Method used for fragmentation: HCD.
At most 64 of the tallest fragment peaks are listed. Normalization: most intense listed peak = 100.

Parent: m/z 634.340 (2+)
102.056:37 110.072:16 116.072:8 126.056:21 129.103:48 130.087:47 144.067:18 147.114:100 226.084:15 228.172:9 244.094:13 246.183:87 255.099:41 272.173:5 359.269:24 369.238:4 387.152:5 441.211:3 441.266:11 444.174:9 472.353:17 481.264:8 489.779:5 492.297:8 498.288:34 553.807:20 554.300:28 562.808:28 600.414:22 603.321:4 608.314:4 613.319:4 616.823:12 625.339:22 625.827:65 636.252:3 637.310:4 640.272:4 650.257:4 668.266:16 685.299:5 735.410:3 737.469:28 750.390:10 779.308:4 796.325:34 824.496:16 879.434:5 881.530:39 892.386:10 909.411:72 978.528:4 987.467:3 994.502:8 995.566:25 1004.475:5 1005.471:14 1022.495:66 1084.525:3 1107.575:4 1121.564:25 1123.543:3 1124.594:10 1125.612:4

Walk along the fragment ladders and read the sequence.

Given a precursor m/z of 634.340 and a charge of 2+, the neutral mass equals 1266.665 Da.

The y series is read from the C-terminus and starts from water plus a proton (19.018):
y1 147.114: +128.096 = K
y2 246.183: +99.069 = V
y3 359.269: +113.086 = L/I
y4 472.353: +113.084 = L/I
y5 600.414: +128.061 = Q
y6 737.469: +137.055 = H
y7 824.496: +87.027 = S
y8 881.530: +57.034 = G
y9 995.566: +114.036 = N
End of the y ladder to MH+: 272.11 = unidentified residues

Beginning at a proton (1.007), read the b ions from the N-terminus:
b1 144.067: +143.060 = T with the terminal +42.01
b3 387.152: +243.085 = a gap consistent with D + Q, or E + N, or G + W
b4 444.174: +57.022 = G
b6 668.266: +224.092 = a gap consistent with H + S
b7 796.325: +128.059 = Q
b8 909.411: +113.086 = L/I
b9 1022.495: +113.084 = L/I
b10 1121.564: +99.069 = V
Between the last b ion and the whole peptide (MH+ - H2O): 128.10 = K

Joining the ladders at b 144.067 and y 995.566: 129.05 = E

Matched to (ac)-TENGSHQLIVK, 1266.657 Da calc. The masses do not tell L from I, so that choice is not read from the ladders.

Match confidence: 99%
Explained peaks: 102.056 -> imm E, 110.072 -> imm H, 116.072 -> a_1+, 129.103 -> y_1-H2O+, 130.087 -> y_1-NH3+, 144.067 -> b_1+, 147.114 -> y_1+, 226.084 -> int. EN-H2O, 228.172 -> y_2-H2O+, 244.094 -> int. EN, 246.183 -> y_2+, 255.099 -> b_2-H2O+, 359.269 -> y_3+, 369.238 -> y_6++, 387.152 -> b_3+, 441.266 -> y_8++, 444.174 -> b_4+, 472.353 -> y_4+, 489.779 -> y_9-NH3++, 492.297 -> int. HQLI, 498.288 -> y_9++, 553.807 -> y_10-H2O++, 554.300 -> y_10-NH3++, 562.808 -> y_10++, 600.414 -> y_5+, 625.339 -> precursor-H2O++, 625.827 -> precursor-NH3++, 640.272 -> a_6+, 650.257 -> b_6-H2O+, 668.266 -> b_6+, 737.469 -> y_6+, 779.308 -> b_7-NH3+, 796.325 -> b_7+, 824.496 -> y_7+, 881.530 -> y_8+, 892.386 -> b_8-NH3+, 909.411 -> b_8+, 994.502 -> a_9+, 995.566 -> y_9+, 1004.475 -> b_9-H2O+, 1005.471 -> b_9-NH3+, 1022.495 -> b_9+, 1107.575 -> y_10-NH3+, 1121.564 -> b_10+